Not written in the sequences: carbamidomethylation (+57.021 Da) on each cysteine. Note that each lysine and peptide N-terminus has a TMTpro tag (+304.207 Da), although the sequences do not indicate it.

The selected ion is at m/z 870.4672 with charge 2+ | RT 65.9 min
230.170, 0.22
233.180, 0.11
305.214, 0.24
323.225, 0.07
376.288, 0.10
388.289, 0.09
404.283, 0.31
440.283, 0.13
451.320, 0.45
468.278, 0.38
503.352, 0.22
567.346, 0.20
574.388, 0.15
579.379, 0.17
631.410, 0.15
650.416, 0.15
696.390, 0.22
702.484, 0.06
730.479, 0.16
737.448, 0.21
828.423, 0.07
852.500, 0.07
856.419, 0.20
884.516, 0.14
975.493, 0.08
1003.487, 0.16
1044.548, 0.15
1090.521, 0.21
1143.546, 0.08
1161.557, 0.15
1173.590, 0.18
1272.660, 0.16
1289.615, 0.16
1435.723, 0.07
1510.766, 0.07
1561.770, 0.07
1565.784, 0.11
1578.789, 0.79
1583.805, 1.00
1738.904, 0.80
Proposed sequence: YVECFSAQK
Confidence: near certain
Mods: only the fixed ones; Calculated monoisotopic mass: 1738.9209 Da; Share of listed intensity explained: 46%; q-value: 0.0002
Peak labels:
- 451.320: y1
- 468.278: b1
- 305.214: intact tag
- 696.390: b3
- 1090.521: b6
- 737.448: y4
- 567.346: b2
- 856.419: b4
- 1173.590: y7
- 579.379: y2
- 1289.615: b8
- 1003.487: b5
- 1272.660: y8
- 650.416: y3
- 1161.557: b7
- 1044.548: y6
- 884.516: y5
- 440.283: a1
- 975.493: a5
- 1143.546: b7-H2O
- 828.423: a4

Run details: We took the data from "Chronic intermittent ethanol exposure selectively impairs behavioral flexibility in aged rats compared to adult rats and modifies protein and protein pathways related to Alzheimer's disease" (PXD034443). Organism(s): Rattus norvegicus. The sample: material: hippocampus; time: young adult (8 weeks old at start); tmt mix: ethanol gavage and water gavage rats; fraction: 6. The proteins had been digested by trypsin. The instrument was Q Exactive HF.